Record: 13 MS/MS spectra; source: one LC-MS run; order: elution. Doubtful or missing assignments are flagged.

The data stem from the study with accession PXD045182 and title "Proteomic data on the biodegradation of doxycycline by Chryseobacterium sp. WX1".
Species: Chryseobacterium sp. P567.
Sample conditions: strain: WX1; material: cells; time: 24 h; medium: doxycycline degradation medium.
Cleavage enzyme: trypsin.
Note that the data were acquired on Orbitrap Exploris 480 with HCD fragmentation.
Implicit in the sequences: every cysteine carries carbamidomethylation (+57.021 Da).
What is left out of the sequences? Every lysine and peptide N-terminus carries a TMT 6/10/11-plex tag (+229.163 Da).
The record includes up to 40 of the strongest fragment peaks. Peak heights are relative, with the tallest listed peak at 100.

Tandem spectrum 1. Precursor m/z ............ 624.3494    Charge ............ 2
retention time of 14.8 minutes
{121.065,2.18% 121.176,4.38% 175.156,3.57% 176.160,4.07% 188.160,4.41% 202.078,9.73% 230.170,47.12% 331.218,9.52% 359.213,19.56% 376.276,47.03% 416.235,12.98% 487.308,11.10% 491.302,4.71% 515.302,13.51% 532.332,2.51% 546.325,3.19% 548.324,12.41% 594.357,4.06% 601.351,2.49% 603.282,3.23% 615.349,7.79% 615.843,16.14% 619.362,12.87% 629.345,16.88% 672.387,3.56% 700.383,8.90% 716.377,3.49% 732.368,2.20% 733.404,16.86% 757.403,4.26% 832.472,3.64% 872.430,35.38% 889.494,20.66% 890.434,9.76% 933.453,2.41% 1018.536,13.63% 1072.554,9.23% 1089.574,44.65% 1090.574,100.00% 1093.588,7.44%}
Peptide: EGVNAGDK
Assignment confidence: fairly high
Error: -6.5 ppm | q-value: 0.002
Marked peaks:
{121.065,2.18% [?] 121.176,4.38% [?] 175.156,3.57% [?] 176.160,4.07% [?] 188.160,4.41% [?] 202.078,9.73% [?] 230.170,47.12% [cleaved tag] 331.218,9.52% [a1] 359.213,19.56% [b1] 376.276,47.03% [y1] 416.235,12.98% [b2] 487.308,11.10% [a3] 491.302,4.71% [y2] 515.302,13.51% [b3] 532.332,2.51% [?] 546.325,3.19% [?] 548.324,12.41% [y3] 594.357,4.06% [?] 601.351,2.49% [y4-H2O] 603.282,3.23% [?] 615.349,7.79% [parent-H2O^2] 615.843,16.14% [parent-NH3^2] 619.362,12.87% [y4] 629.345,16.88% [b4] 672.387,3.56% [a5] 700.383,8.90% [b5] 716.377,3.49% [y5-NH3] 732.368,2.20% [?] 733.404,16.86% [y5] 757.403,4.26% [b6] 832.472,3.64% [y6] 872.430,35.38% [b7] 889.494,20.66% [y7] 890.434,9.76% [?] 933.453,2.41% [?] 1018.536,13.63% [?] 1072.554,9.23% [?] 1089.574,44.65% [?] 1090.574,100.00% [?] 1093.588,7.44% [?]}

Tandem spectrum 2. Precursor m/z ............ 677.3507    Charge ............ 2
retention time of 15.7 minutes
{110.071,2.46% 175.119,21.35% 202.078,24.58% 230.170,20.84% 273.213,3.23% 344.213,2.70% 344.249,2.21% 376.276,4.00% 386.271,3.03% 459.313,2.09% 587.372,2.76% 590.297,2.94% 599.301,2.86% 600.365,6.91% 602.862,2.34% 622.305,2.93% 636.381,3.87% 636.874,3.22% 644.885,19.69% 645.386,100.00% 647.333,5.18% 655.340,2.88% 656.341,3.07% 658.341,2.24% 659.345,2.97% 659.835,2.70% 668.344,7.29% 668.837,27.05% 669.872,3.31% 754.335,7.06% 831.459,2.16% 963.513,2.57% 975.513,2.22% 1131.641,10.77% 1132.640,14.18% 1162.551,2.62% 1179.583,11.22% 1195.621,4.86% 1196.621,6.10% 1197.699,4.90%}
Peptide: RVDSFETDR
Assignment confidence: low
Marked peaks:
{110.071,2.46% [?] 175.119,21.35% [y1] 202.078,24.58% [?] 230.170,20.84% [cleaved tag] 273.213,3.23% [?] 344.213,2.70% [?] 344.249,2.21% [?] 376.276,4.00% [?] 386.271,3.03% [b1] 459.313,2.09% [?] 587.372,2.76% [?] 590.297,2.94% [b8^2] 599.301,2.86% [?] 600.365,6.91% [b3] 602.862,2.34% [?] 622.305,2.93% [?] 636.381,3.87% [?] 636.874,3.22% [?] 644.885,19.69% [?] 645.386,100.00% [?] 647.333,5.18% [?] 655.340,2.88% [?] 656.341,3.07% [?] 658.341,2.24% [?] 659.345,2.97% [?] 659.835,2.70% [?] 668.344,7.29% [parent-H2O^2] 668.837,27.05% [parent-NH3^2] 669.872,3.31% [?] 754.335,7.06% [y6] 831.459,2.16% [?] 963.513,2.57% [b6] 975.513,2.22% [?] 1131.641,10.77% [?] 1132.640,14.18% [?] 1162.551,2.62% [b8-NH3] 1179.583,11.22% [b8] 1195.621,4.86% [?] 1196.621,6.10% [?] 1197.699,4.90% [?]}

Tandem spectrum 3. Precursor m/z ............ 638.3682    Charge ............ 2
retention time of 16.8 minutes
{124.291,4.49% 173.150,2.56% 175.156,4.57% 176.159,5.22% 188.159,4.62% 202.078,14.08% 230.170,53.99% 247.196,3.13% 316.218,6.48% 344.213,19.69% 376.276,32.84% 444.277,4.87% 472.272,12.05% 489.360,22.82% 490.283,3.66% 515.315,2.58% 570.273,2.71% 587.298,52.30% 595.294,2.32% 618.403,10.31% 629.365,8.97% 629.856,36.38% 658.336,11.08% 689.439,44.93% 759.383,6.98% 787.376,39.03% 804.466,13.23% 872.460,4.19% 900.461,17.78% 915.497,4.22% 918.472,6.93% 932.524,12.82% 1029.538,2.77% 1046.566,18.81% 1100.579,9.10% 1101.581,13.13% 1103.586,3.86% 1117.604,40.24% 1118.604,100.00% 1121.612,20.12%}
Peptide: NQDAEIK
Assignment confidence: fairly high
Error: -1.4 ppm | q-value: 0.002
Marked peaks:
{124.291,4.49% [?] 173.150,2.56% [?] 175.156,4.57% [?] 176.159,5.22% [?] 188.159,4.62% [?] 202.078,14.08% [?] 230.170,53.99% [cleaved tag] 247.196,3.13% [?] 316.218,6.48% [a1] 344.213,19.69% [b1] 376.276,32.84% [y1] 444.277,4.87% [a2] 472.272,12.05% [b2] 489.360,22.82% [y2] 490.283,3.66% [?] 515.315,2.58% [?] 570.273,2.71% [b3-NH3] 587.298,52.30% [b3] 595.294,2.32% [?] 618.403,10.31% [y3] 629.365,8.97% [parent-H2O^2] 629.856,36.38% [parent-NH3^2] 658.336,11.08% [b4] 689.439,44.93% [y4] 759.383,6.98% [a5] 787.376,39.03% [b5] 804.466,13.23% [y5] 872.460,4.19% [?] 900.461,17.78% [b6] 915.497,4.22% [y6-NH3] 918.472,6.93% [?] 932.524,12.82% [y6] 1029.538,2.77% [?] 1046.566,18.81% [?] 1100.579,9.10% [?] 1101.581,13.13% [?] 1103.586,3.86% [?] 1117.604,40.24% [?] 1118.604,100.00% [?] 1121.612,20.12% [?]}

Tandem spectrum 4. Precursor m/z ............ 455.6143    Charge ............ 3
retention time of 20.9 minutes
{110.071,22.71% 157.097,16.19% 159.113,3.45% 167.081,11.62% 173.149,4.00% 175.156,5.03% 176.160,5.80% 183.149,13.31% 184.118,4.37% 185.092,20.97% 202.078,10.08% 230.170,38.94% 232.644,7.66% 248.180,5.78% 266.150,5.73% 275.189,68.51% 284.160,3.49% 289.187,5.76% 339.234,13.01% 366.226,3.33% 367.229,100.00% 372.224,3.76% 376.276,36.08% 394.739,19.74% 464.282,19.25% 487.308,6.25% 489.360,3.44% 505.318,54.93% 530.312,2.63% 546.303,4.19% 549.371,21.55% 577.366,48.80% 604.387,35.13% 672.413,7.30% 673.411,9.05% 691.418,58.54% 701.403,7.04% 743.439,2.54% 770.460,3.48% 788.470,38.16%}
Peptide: HPLPSVEK
Assignment confidence: high
Error: -1.4 ppm | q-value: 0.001
Marked peaks:
{110.071,22.71% [immonium H] 157.097,16.19% [PS-CO internal] 159.113,3.45% [?] 167.081,11.62% [PS-H2O internal] 173.149,4.00% [?] 175.156,5.03% [?] 176.160,5.80% [?] 183.149,13.31% [?] 184.118,4.37% [b1^2] 185.092,20.97% [PS internal] 202.078,10.08% [?] 230.170,38.94% [cleaved tag] 232.644,7.66% [b2^2] 248.180,5.78% [?] 266.150,5.73% [PSV-H2O internal] 275.189,68.51% [?] 284.160,3.49% [PSV internal] 289.187,5.76% [b3^2] 339.234,13.01% [a1] 366.226,3.33% [?] 367.229,100.00% [b1] 372.224,3.76% [b5-H2O^2] 376.276,36.08% [y1] 394.739,19.74% [y5^2] 464.282,19.25% [b2] 487.308,6.25% [y2-H2O] 489.360,3.44% [?] 505.318,54.93% [y2] 530.312,2.63% [?] 546.303,4.19% [?] 549.371,21.55% [a3] 577.366,48.80% [b3] 604.387,35.13% [y3] 672.413,7.30% [?] 673.411,9.05% [y4-H2O] 691.418,58.54% [y4] 701.403,7.04% [?] 743.439,2.54% [b5-H2O] 770.460,3.48% [y5-H2O] 788.470,38.16% [y5]}

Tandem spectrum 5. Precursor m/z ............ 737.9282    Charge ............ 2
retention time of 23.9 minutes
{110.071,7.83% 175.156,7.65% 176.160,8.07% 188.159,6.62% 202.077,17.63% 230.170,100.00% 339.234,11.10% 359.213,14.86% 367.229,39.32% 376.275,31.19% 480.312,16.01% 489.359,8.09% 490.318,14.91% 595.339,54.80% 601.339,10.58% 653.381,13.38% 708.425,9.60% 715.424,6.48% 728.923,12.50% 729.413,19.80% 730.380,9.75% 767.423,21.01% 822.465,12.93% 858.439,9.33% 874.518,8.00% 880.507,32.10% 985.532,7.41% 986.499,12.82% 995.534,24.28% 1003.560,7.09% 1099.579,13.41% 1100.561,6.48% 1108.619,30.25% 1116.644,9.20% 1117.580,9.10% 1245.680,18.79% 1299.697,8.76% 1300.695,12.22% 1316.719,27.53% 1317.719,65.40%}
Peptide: ELEEQQLK
Assignment confidence: high
Error: -1.8 ppm | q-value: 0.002
Marked peaks:
{110.071,7.83% [?] 175.156,7.65% [?] 176.160,8.07% [?] 188.159,6.62% [?] 202.077,17.63% [?] 230.170,100.00% [cleaved tag] 339.234,11.10% [?] 359.213,14.86% [b1] 367.229,39.32% [?] 376.275,31.19% [y1] 480.312,16.01% [?] 489.359,8.09% [y2] 490.318,14.91% [?] 595.339,54.80% [?] 601.339,10.58% [b3] 653.381,13.38% [?] 708.425,9.60% [?] 715.424,6.48% [?] 728.923,12.50% [parent-H2O^2] 729.413,19.80% [parent-NH3^2] 730.380,9.75% [b4] 767.423,21.01% [?] 822.465,12.93% [?] 858.439,9.33% [b5] 874.518,8.00% [y5] 880.507,32.10% [?] 985.532,7.41% [?] 986.499,12.82% [b6] 995.534,24.28% [?] 1003.560,7.09% [y6] 1099.579,13.41% [b7] 1100.561,6.48% [?] 1108.619,30.25% [?] 1116.644,9.20% [y7] 1117.580,9.10% [?] 1245.680,18.79% [?] 1299.697,8.76% [?] 1300.695,12.22% [?] 1316.719,27.53% [?] 1317.719,65.40% [?]}

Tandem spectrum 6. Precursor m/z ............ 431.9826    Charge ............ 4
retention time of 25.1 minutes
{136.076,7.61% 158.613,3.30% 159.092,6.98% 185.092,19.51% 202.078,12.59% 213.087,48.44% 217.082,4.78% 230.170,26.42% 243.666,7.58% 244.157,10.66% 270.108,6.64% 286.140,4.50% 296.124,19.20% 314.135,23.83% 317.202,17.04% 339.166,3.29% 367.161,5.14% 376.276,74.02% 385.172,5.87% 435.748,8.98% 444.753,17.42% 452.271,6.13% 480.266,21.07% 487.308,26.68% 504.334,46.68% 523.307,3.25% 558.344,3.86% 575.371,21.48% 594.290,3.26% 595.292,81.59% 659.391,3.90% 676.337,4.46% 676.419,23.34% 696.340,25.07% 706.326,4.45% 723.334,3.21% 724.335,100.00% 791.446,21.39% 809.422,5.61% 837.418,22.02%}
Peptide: SYDELPDTAQK
Assignment confidence: high
Error: -1.2 ppm | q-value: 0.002
Marked peaks:
{136.076,7.61% [immonium Y] 158.613,3.30% [?] 159.092,6.98% [?] 185.092,19.51% [PD-CO internal] 202.078,12.59% [?] 213.087,48.44% [PD internal] 217.082,4.78% [DT internal] 230.170,26.42% [cleaved tag] 243.666,7.58% [?] 244.157,10.66% [y2-NH3^2] 270.108,6.64% [?] 286.140,4.50% [?] 296.124,19.20% [PDT-H2O internal] 314.135,23.83% [PDT internal] 317.202,17.04% [b1] 339.166,3.29% [?] 367.161,5.14% [?] 376.276,74.02% [y1] 385.172,5.87% [PDTA internal] 435.748,8.98% [y6-H2O^2] 444.753,17.42% [y6^2] 452.271,6.13% [a2] 480.266,21.07% [b2] 487.308,26.68% [y2-NH3] 504.334,46.68% [y2] 523.307,3.25% [?] 558.344,3.86% [y3-NH3] 575.371,21.48% [y3] 594.290,3.26% [?] 595.292,81.59% [b3] 659.391,3.90% [y4-NH3] 676.337,4.46% [?] 676.419,23.34% [y4] 696.340,25.07% [a4] 706.326,4.45% [b4-H2O] 723.334,3.21% [?] 724.335,100.00% [b4] 791.446,21.39% [y5] 809.422,5.61% [a5] 837.418,22.02% [b5]}

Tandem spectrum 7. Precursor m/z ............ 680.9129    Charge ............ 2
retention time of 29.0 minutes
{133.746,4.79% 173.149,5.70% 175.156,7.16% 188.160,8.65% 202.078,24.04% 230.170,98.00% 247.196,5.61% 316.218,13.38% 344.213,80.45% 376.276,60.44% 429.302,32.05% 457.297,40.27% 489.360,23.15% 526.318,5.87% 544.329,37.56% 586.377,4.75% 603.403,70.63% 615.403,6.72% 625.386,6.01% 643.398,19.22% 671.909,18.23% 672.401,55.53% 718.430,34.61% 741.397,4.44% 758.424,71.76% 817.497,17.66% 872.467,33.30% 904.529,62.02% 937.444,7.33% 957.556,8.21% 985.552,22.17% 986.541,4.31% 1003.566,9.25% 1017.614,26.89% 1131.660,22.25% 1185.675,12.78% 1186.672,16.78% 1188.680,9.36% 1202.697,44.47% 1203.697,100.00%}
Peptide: NISVDNLK
Assignment confidence: high
Error: -1.1 ppm | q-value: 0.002
Marked peaks:
{133.746,4.79% [?] 173.149,5.70% [?] 175.156,7.16% [?] 188.160,8.65% [?] 202.078,24.04% [?] 230.170,98.00% [cleaved tag] 247.196,5.61% [?] 316.218,13.38% [a1] 344.213,80.45% [b1] 376.276,60.44% [y1] 429.302,32.05% [a2] 457.297,40.27% [b2] 489.360,23.15% [y2] 526.318,5.87% [b3-H2O] 544.329,37.56% [b3] 586.377,4.75% [y3-NH3] 603.403,70.63% [y3] 615.403,6.72% [a4] 625.386,6.01% [b4-H2O] 643.398,19.22% [b4] 671.909,18.23% [parent-H2O^2] 672.401,55.53% [parent-NH3^2] 718.430,34.61% [y4] 741.397,4.44% [b5-NH3] 758.424,71.76% [b5] 817.497,17.66% [y5] 872.467,33.30% [b6] 904.529,62.02% [y6] 937.444,7.33% [?] 957.556,8.21% [a7] 985.552,22.17% [b7] 986.541,4.31% [?] 1003.566,9.25% [?] 1017.614,26.89% [y7] 1131.660,22.25% [?] 1185.675,12.78% [?] 1186.672,16.78% [?] 1188.680,9.36% [?] 1202.697,44.47% [?] 1203.697,100.00% [?]}

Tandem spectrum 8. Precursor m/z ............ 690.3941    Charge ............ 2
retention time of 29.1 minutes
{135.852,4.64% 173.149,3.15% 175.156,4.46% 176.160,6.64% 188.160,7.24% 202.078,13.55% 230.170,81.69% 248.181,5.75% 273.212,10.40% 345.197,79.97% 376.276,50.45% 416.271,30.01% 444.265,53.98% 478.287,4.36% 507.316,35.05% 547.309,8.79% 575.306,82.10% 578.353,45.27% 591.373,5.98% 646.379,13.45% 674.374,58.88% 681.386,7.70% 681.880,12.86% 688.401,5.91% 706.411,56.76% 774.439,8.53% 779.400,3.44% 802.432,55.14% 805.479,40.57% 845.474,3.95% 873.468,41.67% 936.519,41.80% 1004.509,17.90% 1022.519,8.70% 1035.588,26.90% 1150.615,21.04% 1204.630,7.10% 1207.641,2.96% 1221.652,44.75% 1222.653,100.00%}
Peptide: DVMVQAMK
Assignment confidence: high
Error: +1.3 ppm | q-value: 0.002
Marked peaks:
{135.852,4.64% [?] 173.149,3.15% [?] 175.156,4.46% [?] 176.160,6.64% [?] 188.160,7.24% [?] 202.078,13.55% [?] 230.170,81.69% [cleaved tag] 248.181,5.75% [?] 273.212,10.40% [?] 345.197,79.97% [b1] 376.276,50.45% [y1] 416.271,30.01% [a2] 444.265,53.98% [b2] 478.287,4.36% [?] 507.316,35.05% [y2] 547.309,8.79% [a3] 575.306,82.10% [b3] 578.353,45.27% [y3] 591.373,5.98% [?] 646.379,13.45% [a4] 674.374,58.88% [b4] 681.386,7.70% [parent-H2O^2] 681.880,12.86% [parent-NH3^2] 688.401,5.91% [y4-H2O] 706.411,56.76% [y4] 774.439,8.53% [a5] 779.400,3.44% [?] 802.432,55.14% [b5] 805.479,40.57% [y5] 845.474,3.95% [a6] 873.468,41.67% [b6] 936.519,41.80% [y6] 1004.509,17.90% [b7] 1022.519,8.70% [?] 1035.588,26.90% [y7] 1150.615,21.04% [?] 1204.630,7.10% [?] 1207.641,2.96% [?] 1221.652,44.75% [?] 1222.653,100.00% [?]}

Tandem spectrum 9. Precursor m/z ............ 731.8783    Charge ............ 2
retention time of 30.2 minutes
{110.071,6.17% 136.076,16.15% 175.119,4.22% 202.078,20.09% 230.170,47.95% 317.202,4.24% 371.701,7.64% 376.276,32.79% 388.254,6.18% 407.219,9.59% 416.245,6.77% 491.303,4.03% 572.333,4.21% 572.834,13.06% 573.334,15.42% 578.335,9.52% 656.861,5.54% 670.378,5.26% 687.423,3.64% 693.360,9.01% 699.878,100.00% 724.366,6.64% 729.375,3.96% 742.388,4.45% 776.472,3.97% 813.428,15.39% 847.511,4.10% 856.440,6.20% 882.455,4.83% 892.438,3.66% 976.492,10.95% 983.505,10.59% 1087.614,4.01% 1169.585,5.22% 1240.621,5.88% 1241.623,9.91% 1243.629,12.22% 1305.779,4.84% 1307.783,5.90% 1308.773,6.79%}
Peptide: WTM[Oxidation]EYMK
Assignment confidence: very low
Marked peaks:
{110.071,6.17% [?] 136.076,16.15% [immonium Y] 175.119,4.22% [?] 202.078,20.09% [?] 230.170,47.95% [cleaved tag] 317.202,4.24% [?] 371.701,7.64% [?] 376.276,32.79% [y1] 388.254,6.18% [a1] 407.219,9.59% [?] 416.245,6.77% [b1] 491.303,4.03% [?] 572.333,4.21% [?] 572.834,13.06% [?] 573.334,15.42% [?] 578.335,9.52% [?] 656.861,5.54% [?] 670.378,5.26% [y3] 687.423,3.64% [?] 693.360,9.01% [?] 699.878,100.00% [parent-CH4SO^2] 724.366,6.64% [?] 729.375,3.96% [b4-CH4SO] 742.388,4.45% [?] 776.472,3.97% [?] 813.428,15.39% [?] 847.511,4.10% [?] 856.440,6.20% [?] 882.455,4.83% [y5-CH4SO] 892.438,3.66% [b5-CH4SO] 976.492,10.95% [?] 983.505,10.59% [y6-CH4SO] 1087.614,4.01% [?] 1169.585,5.22% [?] 1240.621,5.88% [?] 1241.623,9.91% [?] 1243.629,12.22% [?] 1305.779,4.84% [?] 1307.783,5.90% [?] 1308.773,6.79% [?]}

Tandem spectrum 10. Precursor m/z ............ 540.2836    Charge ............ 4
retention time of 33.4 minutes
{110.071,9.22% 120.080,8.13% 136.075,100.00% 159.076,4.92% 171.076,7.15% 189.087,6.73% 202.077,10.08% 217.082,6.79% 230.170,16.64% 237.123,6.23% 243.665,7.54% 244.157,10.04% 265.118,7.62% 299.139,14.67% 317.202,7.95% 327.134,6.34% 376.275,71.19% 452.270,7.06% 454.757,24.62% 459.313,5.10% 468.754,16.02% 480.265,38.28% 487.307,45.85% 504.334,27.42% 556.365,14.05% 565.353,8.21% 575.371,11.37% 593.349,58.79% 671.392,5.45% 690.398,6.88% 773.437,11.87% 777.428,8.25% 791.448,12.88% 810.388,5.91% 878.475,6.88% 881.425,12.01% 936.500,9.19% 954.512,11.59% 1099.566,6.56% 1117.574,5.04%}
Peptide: SYLPTYYYTSDAQK
Assignment confidence: high
Error: +0.8 ppm | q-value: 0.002
Marked peaks:
{110.071,9.22% [?] 120.080,8.13% [?] 136.075,100.00% [immonium Y] 159.076,4.92% [?] 171.076,7.15% [TS-H2O internal] 189.087,6.73% [TS internal] 202.077,10.08% [?] 217.082,6.79% [?] 230.170,16.64% [cleaved tag] 237.123,6.23% [TY-CO internal] 243.665,7.54% [?] 244.157,10.04% [y2-NH3^2] 265.118,7.62% [TY internal] 299.139,14.67% [YY-CO internal] 317.202,7.95% [b1] 327.134,6.34% [YY internal] 376.275,71.19% [y1] 452.270,7.06% [a2] 454.757,24.62% [?] 459.313,5.10% [?] 468.754,16.02% [?] 480.265,38.28% [b2] 487.307,45.85% [y2-NH3] 504.334,27.42% [y2] 556.365,14.05% [?] 565.353,8.21% [a3] 575.371,11.37% [y3] 593.349,58.79% [b3] 671.392,5.45% [?] 690.398,6.88% [b4] 773.437,11.87% [b5-H2O] 777.428,8.25% [y5] 791.448,12.88% [b5] 810.388,5.91% [?] 878.475,6.88% [y6] 881.425,12.01% [?] 936.500,9.19% [b6-H2O] 954.512,11.59% [b6] 1099.566,6.56% [b7-H2O] 1117.574,5.04% [b7]}

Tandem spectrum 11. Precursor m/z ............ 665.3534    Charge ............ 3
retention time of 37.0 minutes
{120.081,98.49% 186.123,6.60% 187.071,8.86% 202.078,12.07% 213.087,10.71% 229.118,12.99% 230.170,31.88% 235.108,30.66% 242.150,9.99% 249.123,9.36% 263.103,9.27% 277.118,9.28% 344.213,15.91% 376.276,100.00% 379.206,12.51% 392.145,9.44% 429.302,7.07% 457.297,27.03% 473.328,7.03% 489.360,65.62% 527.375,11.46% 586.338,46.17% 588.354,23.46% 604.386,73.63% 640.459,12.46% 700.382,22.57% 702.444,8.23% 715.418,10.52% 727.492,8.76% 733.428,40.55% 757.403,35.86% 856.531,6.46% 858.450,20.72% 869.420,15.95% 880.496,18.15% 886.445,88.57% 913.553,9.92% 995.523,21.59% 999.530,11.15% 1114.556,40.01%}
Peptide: NLENGEIDFEDLK
Assignment confidence: high
Error: -1.3 ppm | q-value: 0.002
Marked peaks:
{120.081,98.49% [immonium F] 186.123,6.60% [?] 187.071,8.86% [GE internal] 202.078,12.07% [?] 213.087,10.71% [?] 229.118,12.99% [ID internal] 230.170,31.88% [cleaved tag] 235.108,30.66% [DF-CO internal] 242.150,9.99% [?] 249.123,9.36% [FE-CO internal] 263.103,9.27% [DF internal] 277.118,9.28% [FE internal] 344.213,15.91% [b1] 376.276,100.00% [y1] 379.206,12.51% [?] 392.145,9.44% [DFE internal] 429.302,7.07% [a2] 457.297,27.03% [b2] 473.328,7.03% [?] 489.360,65.62% [y2] 527.375,11.46% [?] 586.338,46.17% [b3] 588.354,23.46% [?] 604.386,73.63% [y3] 640.459,12.46% [?] 700.382,22.57% [b4] 702.444,8.23% [?] 715.418,10.52% [y4-H2O] 727.492,8.76% [?] 733.428,40.55% [y4] 757.403,35.86% [b5] 856.531,6.46% [?] 858.450,20.72% [a6] 869.420,15.95% [b6-NH3] 880.496,18.15% [y5] 886.445,88.57% [b6] 913.553,9.92% [?] 995.523,21.59% [y6] 999.530,11.15% [b7] 1114.556,40.01% [b8]}

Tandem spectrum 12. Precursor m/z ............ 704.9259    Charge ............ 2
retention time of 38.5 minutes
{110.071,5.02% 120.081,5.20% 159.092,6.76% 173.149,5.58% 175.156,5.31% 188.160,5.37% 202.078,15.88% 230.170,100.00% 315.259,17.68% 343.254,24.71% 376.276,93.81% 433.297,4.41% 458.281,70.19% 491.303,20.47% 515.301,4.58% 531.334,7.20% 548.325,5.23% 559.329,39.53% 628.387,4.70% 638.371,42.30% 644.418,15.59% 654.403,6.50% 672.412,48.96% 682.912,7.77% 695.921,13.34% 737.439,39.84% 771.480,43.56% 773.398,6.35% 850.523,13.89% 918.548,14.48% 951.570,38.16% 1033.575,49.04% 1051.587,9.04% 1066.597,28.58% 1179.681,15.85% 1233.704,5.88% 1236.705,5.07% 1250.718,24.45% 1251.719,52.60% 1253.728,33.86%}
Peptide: LDTIVFDK
Assignment confidence: high
Error: -0.5 ppm | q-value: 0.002
Marked peaks:
{110.071,5.02% [?] 120.081,5.20% [immonium F] 159.092,6.76% [?] 173.149,5.58% [?] 175.156,5.31% [?] 188.160,5.37% [?] 202.078,15.88% [?] 230.170,100.00% [cleaved tag] 315.259,17.68% [a1] 343.254,24.71% [b1] 376.276,93.81% [y1] 433.297,4.41% [?] 458.281,70.19% [b2] 491.303,20.47% [y2] 515.301,4.58% [?] 531.334,7.20% [a3] 548.325,5.23% [?] 559.329,39.53% [b3] 628.387,4.70% [?] 638.371,42.30% [y3] 644.418,15.59% [a4] 654.403,6.50% [b4-H2O] 672.412,48.96% [b4] 682.912,7.77% [?] 695.921,13.34% [parent-H2O^2] 737.439,39.84% [y4] 771.480,43.56% [b5] 773.398,6.35% [?] 850.523,13.89% [y5] 918.548,14.48% [b6] 951.570,38.16% [y6] 1033.575,49.04% [b7] 1051.587,9.04% [?] 1066.597,28.58% [y7] 1179.681,15.85% [?] 1233.704,5.88% [?] 1236.705,5.07% [?] 1250.718,24.45% [?] 1251.719,52.60% [?] 1253.728,33.86% [?]}

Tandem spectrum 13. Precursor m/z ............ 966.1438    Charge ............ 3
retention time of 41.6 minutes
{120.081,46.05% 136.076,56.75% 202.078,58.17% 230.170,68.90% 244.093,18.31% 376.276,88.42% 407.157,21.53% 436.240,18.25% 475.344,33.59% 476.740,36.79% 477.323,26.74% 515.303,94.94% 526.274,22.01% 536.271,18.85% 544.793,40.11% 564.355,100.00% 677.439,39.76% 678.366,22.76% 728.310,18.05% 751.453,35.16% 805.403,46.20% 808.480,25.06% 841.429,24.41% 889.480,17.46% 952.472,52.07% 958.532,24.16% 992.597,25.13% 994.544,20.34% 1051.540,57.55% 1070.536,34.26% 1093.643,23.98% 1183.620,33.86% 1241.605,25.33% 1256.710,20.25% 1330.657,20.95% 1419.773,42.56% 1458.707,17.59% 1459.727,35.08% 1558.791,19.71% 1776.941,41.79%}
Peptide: SPNYNFVYDQVVSCGEMISTK
Assignment confidence: high
Error: -3.2 ppm | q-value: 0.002
Marked peaks:
{120.081,46.05% [immonium F] 136.076,56.75% [immonium Y] 202.078,58.17% [?] 230.170,68.90% [cleaved tag] 244.093,18.31% [?] 376.276,88.42% [y1] 407.157,21.53% [YDQ internal] 436.240,18.25% [?] 475.344,33.59% [?] 476.740,36.79% [?] 477.323,26.74% [y2] 515.303,94.94% [?] 526.274,22.01% [?] 536.271,18.85% [?] 544.793,40.11% [?] 564.355,100.00% [y3] 677.439,39.76% [y4] 678.366,22.76% [?] 728.310,18.05% [?] 751.453,35.16% [?] 805.403,46.20% [b5] 808.480,25.06% [y5] 841.429,24.41% [?] 889.480,17.46% [?] 952.472,52.07% [b6] 958.532,24.16% [?] 992.597,25.13% [?] 994.544,20.34% [y7] 1051.540,57.55% [b7] 1070.536,34.26% [?] 1093.643,23.98% [?] 1183.620,33.86% [?] 1241.605,25.33% [y9] 1256.710,20.25% [?] 1330.657,20.95% [?] 1419.773,42.56% [?] 1458.707,17.59% [?] 1459.727,35.08% [?] 1558.791,19.71% [?] 1776.941,41.79% [?]}